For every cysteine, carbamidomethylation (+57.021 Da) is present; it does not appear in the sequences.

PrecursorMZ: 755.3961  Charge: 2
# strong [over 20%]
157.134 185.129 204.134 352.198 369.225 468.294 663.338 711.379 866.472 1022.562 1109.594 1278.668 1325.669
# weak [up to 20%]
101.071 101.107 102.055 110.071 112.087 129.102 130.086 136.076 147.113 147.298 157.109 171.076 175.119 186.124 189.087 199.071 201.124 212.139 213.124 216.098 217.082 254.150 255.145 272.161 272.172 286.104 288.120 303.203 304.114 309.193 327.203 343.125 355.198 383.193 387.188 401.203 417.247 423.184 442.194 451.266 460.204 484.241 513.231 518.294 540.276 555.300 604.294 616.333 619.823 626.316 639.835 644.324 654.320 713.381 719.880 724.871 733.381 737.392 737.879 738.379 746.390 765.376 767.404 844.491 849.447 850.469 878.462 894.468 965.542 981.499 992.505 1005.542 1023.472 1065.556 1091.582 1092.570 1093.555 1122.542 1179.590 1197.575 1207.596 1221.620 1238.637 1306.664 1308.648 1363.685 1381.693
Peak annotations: none made
Proposed sequence: unassigned
Observed mass: 1508.778 Da

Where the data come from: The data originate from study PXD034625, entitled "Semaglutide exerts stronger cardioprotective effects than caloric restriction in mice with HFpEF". In terms of species, the sample is from Mus musculus. Conditions of this sample: material: blood plasma. Digestion enzyme: trypsin. Fragmentation type: HCD.